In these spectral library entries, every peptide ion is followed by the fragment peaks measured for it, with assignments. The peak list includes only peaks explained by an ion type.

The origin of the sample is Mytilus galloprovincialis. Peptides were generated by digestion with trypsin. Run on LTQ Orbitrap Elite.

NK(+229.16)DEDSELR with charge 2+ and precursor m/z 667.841
158.092 226 y1-NH3
175.119 943 y1
230.171 420 intact tag
271.177 241 y2-NH3
288.204 793 y2
472.309 271 b2
504.277 999 y4
587.337 242 b3
619.307 222 y5
748.348 488 y6
831.405 233 b5
863.375 157 y7
918.440 284 b6
1019.484 137 a7
1047.475 179 b7
Reliability: confident

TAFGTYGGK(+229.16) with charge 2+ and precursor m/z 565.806
120.081 914 F immonium
136.076 298 Y immonium
145.097 565 a2
159.076 50 internal GT
173.092 327 b2
177.102 72 internal FG-CO
191.118 102 internal AF-CO
205.098 209 internal FG
219.113 83 internal AF
230.170 373 intact tag
276.134 110 internal AFG
288.134 160 internal FGT-H2O
306.145 76 internal FGT
376.276 140 y1
433.298 249 y2
490.319 999 y3
653.382 439 y4
754.432 95 y5
793.441 60 y6-H2O
811.452 187 y6
958.518 35 y7
Reliability: confident